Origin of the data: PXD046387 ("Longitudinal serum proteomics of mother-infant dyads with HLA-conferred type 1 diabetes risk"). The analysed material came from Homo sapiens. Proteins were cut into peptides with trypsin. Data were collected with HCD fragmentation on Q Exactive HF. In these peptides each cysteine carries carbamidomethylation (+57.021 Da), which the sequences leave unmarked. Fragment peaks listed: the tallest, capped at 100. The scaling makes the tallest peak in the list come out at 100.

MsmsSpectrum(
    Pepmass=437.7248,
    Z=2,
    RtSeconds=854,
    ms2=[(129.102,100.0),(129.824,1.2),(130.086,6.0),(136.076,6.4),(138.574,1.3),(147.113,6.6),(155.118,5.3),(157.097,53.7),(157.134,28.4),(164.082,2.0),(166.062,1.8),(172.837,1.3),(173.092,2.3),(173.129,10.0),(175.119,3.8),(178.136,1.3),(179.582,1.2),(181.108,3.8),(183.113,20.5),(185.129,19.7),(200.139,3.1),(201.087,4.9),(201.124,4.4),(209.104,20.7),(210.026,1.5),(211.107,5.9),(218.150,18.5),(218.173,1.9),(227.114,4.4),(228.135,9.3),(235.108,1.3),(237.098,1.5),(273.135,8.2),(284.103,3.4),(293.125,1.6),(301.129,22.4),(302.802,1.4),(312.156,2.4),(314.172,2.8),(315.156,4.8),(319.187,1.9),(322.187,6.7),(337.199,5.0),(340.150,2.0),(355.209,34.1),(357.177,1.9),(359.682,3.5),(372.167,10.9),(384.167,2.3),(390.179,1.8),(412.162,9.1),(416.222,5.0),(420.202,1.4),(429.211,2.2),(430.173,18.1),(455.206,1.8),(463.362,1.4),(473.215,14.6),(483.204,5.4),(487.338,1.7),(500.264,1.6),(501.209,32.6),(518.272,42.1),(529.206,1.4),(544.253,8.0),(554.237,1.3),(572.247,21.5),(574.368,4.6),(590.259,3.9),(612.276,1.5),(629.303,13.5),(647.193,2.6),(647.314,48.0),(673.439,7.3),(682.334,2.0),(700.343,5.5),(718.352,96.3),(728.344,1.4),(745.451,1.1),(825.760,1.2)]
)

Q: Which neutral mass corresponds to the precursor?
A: It is 873.435 Da, since (m/z − 1.00728) × 2 gives that value.

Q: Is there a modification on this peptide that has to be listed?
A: Yes. Reportable: carbamylation on the N-terminus.

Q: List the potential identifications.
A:
1) [Carbamyl]-LAEYHAK	0.85
2) none of these	0.15

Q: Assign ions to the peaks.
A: a1 (129.102), y1-NH3 (130.086), imm(Y) (136.076), y1 (147.113), b1 (157.097), internal-AE-CO (173.092), internal-HA-CO (181.108), a2 (200.139), internal-AE (201.087), y2-NH3 (201.124), internal-HA (209.104), y2 (218.150), b2 (228.135), internal-YH-CO (273.135), internal-YH (301.129), y5-H2O++ (315.156), y3-H2O (337.199), y3 (355.209), b3 (357.177), y6++ (359.682), internal-YHA (372.167), internal-EYH-H2O (412.162), p-NH3++ (429.211), internal-EYH (430.173), y4-H2O (500.264), internal-AEYH (501.209), y4 (518.272), y5-H2O (629.303), y5 (647.314), y6-H2O (700.343), y6 (718.352)

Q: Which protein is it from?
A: Apolipoprotein A-I (APOA1, P02647), residues 213 to 219; the same sequence is also encoded elsewhere (other genes: 1).

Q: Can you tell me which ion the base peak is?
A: m/z 129.102 is due to a1, that is, the first residue (L), charge 1+, minus CO.